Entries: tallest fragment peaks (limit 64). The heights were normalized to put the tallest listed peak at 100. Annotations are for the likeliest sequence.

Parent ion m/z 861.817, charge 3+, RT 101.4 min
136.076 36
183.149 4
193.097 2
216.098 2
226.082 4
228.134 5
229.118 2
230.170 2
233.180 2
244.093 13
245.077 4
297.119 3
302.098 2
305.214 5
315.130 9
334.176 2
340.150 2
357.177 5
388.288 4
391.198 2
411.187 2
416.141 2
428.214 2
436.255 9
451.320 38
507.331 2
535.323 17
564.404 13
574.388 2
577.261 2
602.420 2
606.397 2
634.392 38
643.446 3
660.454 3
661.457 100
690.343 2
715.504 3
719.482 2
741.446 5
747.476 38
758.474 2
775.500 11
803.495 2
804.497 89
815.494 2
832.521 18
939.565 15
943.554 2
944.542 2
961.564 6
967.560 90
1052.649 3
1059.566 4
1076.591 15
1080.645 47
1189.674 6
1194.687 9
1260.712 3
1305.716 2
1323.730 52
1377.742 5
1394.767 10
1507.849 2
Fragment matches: 451.320: y1, 564.404: y2, 661.457: y3, 775.500: y4, 832.521: y5, 961.564: y6, 1076.591: y7, 1189.674: y8, 1260.712: y9, 436.255: b1, 535.323: b2, 634.392: b3, 747.476: b4, 804.497: b5, 967.560: b6, 1080.645: b7, 1194.687: b8, 1323.730: b9, 1394.767: b10, 1507.849: b11, 643.446: y3-H2O, 758.474: y4-NH3, 815.494: y5-NH3, 943.554: y6-H2O, 944.542: y6-NH3, 1059.566: y7-NH3, 1305.716: b9-H2O, 1377.742: b10-NH3, 507.331: a2, 606.397: a3, 719.482: a4, 939.565: a6, 1052.649: a7, 216.098: int. NE-CO, 226.082: int. NE-H2O, 228.134: int. IN, 229.118: int. ID, 244.093: int. NE, 245.077: int. DE, 297.119: int. NEA-H2O, 302.098: int. DEG, 315.130: int. NEA, 334.176: int. LGY, 357.177: int. INE, 391.198: int. YIN, 416.141: int. DEGN, 428.214: int. INEA, 136.076: immonium Y, 305.214: tag ion
Proposed sequence: [TMTpro]-MVVLGYINEAIDEGNPLK[TMTpro] - confident, 99%
Calculated monoisotopic mass: 2582.4275 Da
Intensity explained: 95%
Bonds covered: 17 of 17
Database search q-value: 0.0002
Precursor neutral mass: 2582.429 Da

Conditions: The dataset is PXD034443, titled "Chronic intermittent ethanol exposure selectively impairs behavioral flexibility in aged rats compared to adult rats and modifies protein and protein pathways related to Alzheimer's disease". Species: Rattus norvegicus. The sample: material: hippocampus; time: aged (70 weeks old at start); tmt mix: ethanol gavage and water gavage rats; fraction: 9. The peptides come from proteins digested with trypsin. The mass spectrometer was Q Exactive HF.